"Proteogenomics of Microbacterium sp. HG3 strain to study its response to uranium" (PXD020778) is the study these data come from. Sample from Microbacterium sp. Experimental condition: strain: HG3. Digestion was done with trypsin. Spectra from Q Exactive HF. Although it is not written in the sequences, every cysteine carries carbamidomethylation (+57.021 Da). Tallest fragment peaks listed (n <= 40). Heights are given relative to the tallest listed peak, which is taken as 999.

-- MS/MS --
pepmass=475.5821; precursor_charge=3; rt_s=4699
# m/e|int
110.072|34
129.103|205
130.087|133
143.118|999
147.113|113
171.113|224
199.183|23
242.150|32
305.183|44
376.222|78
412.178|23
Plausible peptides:
1) LGDPIDSVHGMRK, toss-up, 60%
Annotation: a2+ = 143.12 | b2+ = 171.11 | y1-H2O+ = 129.10 | y1-NH3+ = 130.09 | y1+ = 147.11 | H immonium = 110.07